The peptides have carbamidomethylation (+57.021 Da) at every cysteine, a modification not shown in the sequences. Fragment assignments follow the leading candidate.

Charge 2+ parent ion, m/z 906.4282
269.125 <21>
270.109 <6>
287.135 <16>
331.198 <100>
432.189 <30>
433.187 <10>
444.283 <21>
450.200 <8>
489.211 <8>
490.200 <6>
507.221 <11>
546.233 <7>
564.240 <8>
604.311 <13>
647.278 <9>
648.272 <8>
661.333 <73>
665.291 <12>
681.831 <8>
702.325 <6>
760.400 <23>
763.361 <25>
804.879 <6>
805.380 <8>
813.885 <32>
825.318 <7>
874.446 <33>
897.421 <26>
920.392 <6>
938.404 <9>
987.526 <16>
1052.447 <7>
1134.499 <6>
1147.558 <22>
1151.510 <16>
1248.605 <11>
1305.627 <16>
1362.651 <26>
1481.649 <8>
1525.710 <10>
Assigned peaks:
331.198: y3
444.283: y4
604.311: y5
661.333: y6
760.400: y7
874.446: y8
987.526: y9
1147.558: y10
1248.605: y11
1305.627: y12
1362.651: y13
681.831: y13(2+)
1525.710: y14
763.361: y14(2+)
813.885: y15(2+)
287.135: b3
450.200: b4
507.221: b5
564.240: b6
665.291: b7
825.318: b8
938.404: b9
1052.447: b10
1151.510: b11
1481.649: b14
804.879: y15-H2O(2+)
805.380: y15-NH3(2+)
269.125: b3-H2O
270.109: b3-NH3
432.189: b4-H2O
489.211: b5-H2O
490.200: b5-NH3
546.233: b6-H2O
647.278: b7-H2O
920.392: b9-H2O
1134.499: b11-NH3
897.421: precursor-H2O(2+)
Sequence: NATYGGTCLNVGCIPSK
Estimated probability: 99%
Lower-ranked matches: -
PTMs: only the fixed ones
Precursor mass error: +4.2 ppm
Bond coverage: 13 of 16
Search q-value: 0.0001
Measured neutral mass: 1810.842 Da

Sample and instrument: The biological source of the sample is Adineta vaga. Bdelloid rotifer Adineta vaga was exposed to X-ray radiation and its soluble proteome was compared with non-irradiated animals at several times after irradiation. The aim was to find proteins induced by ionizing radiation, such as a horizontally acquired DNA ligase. Sample details: material: whole animal soluble protein extract. The digesting enzyme was trypsin. Data were collected on timsTOF Pro.